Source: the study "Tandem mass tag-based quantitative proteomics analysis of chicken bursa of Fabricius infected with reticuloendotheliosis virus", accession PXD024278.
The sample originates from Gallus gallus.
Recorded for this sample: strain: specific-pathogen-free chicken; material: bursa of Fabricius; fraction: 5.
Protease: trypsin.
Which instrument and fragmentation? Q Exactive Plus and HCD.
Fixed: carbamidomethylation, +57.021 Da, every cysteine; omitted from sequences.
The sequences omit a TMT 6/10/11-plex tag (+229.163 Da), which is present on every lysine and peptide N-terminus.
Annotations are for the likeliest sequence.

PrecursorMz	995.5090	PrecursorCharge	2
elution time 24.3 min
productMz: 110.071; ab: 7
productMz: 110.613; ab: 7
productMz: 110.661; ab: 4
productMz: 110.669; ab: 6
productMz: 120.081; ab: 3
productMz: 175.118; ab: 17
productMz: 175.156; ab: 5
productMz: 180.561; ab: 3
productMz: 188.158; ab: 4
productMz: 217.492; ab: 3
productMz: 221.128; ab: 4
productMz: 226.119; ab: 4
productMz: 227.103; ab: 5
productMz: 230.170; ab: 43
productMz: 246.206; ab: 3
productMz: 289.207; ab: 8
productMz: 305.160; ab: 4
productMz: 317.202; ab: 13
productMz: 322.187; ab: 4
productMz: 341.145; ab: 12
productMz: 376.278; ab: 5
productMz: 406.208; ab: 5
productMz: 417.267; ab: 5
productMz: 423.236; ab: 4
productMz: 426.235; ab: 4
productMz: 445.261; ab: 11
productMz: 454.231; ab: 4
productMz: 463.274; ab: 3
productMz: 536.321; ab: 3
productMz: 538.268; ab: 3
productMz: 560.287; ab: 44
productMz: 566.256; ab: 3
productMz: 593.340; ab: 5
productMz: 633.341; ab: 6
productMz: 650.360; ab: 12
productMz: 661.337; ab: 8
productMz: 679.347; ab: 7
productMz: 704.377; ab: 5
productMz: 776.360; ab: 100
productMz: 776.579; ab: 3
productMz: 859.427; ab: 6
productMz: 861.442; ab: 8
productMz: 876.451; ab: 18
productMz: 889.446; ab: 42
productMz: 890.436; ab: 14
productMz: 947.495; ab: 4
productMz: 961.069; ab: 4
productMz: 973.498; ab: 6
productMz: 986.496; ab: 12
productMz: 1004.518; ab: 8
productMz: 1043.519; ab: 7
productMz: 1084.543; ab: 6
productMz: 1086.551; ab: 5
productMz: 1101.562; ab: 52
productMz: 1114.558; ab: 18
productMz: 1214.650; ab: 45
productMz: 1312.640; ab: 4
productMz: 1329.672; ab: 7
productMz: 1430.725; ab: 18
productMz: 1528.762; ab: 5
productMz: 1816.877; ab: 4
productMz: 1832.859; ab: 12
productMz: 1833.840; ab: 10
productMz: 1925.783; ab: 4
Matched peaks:
- 175.118: y1+ +R
- 322.187: y2+ +F
- 423.236: y3+ +T
- 536.321: y4+ +L
- 650.360: y5+ +N
- 876.451: y7+ +PE
- 947.495: y8+ +A
- 1004.518: y9+ +G
- 1101.562: y10+ +P
- 1214.650: y11+ +L
- 1329.672: y12+ +D
- 1430.725: y13+ +T
- 317.202: b1+ +S
- 445.261: b2+ +Q
- 560.287: b3+ +D
- 661.337: b4+ +T
- 776.360: b5+ +D
- 889.446: b6+ +L
- 986.496: b7+ +P
- 1043.519: b8+ +G
- 1114.558: b9+ +A
- 305.160: y2-NH3+
- 406.208: y3-NH3+
- 633.341: y5-NH3+
- 859.427: y7-NH3+
- 1084.543: y10-NH3+
- 1312.640: y12-NH3+
- 289.207: a1+
- 417.267: a2+
- 226.119: int(PGA)
- 227.103: int(PE)
- 341.145: int(PEN)
- 454.231: int(PENL)
- 566.256: int(PGAPEN)
- 120.081: Imm-F
- 230.170: intact tag
Proposed sequence: SQDTDLPGAPENLTFR
Estimated probability: 99%
Formula: C83[13C]4H137N22[15N]O30; Calculated mass: 1989.0006 Da; Precursor mass error: +1.4 ppm; Cleavages seen: 14 of 15; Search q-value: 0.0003; Organism: Gallus gallus; Observed mass: 1989.003 Da